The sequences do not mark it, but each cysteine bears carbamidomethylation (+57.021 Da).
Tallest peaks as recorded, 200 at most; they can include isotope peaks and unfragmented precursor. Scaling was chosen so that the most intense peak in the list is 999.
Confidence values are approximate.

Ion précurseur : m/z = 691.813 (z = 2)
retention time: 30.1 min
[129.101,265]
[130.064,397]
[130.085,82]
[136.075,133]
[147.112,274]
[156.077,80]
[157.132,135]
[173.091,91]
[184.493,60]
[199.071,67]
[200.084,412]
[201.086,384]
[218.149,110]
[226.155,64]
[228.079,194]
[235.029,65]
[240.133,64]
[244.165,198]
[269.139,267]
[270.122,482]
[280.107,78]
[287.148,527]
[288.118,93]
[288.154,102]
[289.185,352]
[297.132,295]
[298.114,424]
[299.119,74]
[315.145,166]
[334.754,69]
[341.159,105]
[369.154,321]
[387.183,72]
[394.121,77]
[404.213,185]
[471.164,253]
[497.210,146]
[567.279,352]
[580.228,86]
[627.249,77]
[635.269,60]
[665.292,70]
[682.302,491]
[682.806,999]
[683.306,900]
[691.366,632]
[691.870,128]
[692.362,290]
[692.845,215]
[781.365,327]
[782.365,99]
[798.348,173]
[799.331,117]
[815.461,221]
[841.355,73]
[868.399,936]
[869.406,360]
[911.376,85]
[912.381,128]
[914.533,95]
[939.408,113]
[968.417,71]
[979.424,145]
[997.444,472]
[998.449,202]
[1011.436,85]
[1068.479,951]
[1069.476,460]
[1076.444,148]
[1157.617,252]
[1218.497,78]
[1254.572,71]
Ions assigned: [(147.112, "y1 +K"), (218.149, "y2 +A"), (289.185, "y3 +A"), (404.213, "y4 +D"), (567.279, "y5 +Y"), (682.302, "y6 +D"), (781.365, "y7 +V"), (868.399, "y8 +S"), (997.444, "y9 +E"), (1068.479, "y10 +A"), (1254.572, "y11 +W"), (315.145, "b2 +QW"), (979.424, "b8"), (129.101, "y1-H2O"), (130.085, "y1-NH3"), (387.183, "y4-NH3"), (297.132, "b2-H2O"), (298.114, "b2-NH3"), (369.154, "b3-NH3"), (497.210, "b4-H2O"), (798.348, "b7-H2O"), (799.331, "b7-NH3"), (1076.444, "b9-H2O"), (1218.497, "b11-H2O"), (287.148, "a2"), (682.806, "prec-H2O++"), (173.091, "internal-AE-CO"), (201.086, "internal-AE"), (288.118, "internal-AES"), (394.121, "internal-DYD"), (136.075, "Y immonium"), (288.154, "a2 isotope"), (299.119, "b2-NH3 isotope"), (683.306, "prec-H2O++ isotope"), (782.365, "y7 isotope"), (869.406, "y8 isotope"), (998.449, "y9 isotope"), (1069.476, "y10 isotope")]
Leading candidate: QWAESVDYDAAK (prob. 0.99)
Mods: none
Calculated mass: 1381.6150 Da
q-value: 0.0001
Protein's organism: Caenorhabditis elegans

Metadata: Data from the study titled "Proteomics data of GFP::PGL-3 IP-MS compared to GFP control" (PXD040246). This one is from Caenorhabditis elegans. Protein digestion was performed with trypsin. Recorded with HCD fragmentation (instrument: Orbitrap Exploris 480).